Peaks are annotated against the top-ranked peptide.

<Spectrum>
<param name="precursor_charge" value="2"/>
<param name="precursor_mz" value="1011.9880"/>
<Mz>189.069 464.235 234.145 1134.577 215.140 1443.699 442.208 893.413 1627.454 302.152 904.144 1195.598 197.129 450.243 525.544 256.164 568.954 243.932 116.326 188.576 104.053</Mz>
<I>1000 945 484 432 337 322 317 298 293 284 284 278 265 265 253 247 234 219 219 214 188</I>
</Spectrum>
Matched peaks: 104.053: M immonium | 189.069: b2 | 197.129: int(TL-18) | 215.140: int(TL) | 234.145: y2 | 302.152: b3 | 464.235: y4 | 1134.577: y10
Top candidate: MGLEDTLEQLNAMITESK
Probability: 90%
Lower-ranked matches: n/a
Modified residues: none; Formula: C84H143N21O32S2; Explained intensity: 53%; Cleavages seen: 5 of 17; Protein match: Kinetochore protein NDC80 homolog (NDC80, O14777); Protein positions: 480-497; Species: Homo sapiens

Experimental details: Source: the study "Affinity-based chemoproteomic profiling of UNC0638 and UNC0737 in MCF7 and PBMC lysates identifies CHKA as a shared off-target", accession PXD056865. The sample was prepared from Homo sapiens. Affinity-based chemoproteomics was used to find protein targets of the G9a/GLP inhibitor UNC0638 and its inactive control UNC0737. A biotinylated UNC0638 analogue on streptavidin beads enriched binders from MCF7 or PBMC lysates pre-incubated with DMSO, UNC0638 or UNC0737 as competitors. Conditions of this sample: strain: MCF7; material: whole cell lysate; extract: affinity pull-down on immobilised UNC0965 (biotinylated UNC0638). Enzymatic digestion was performed using trypsin. The data come from Q Exactive. Fragments with a clear isotope pattern were recalculated as singly charged ions.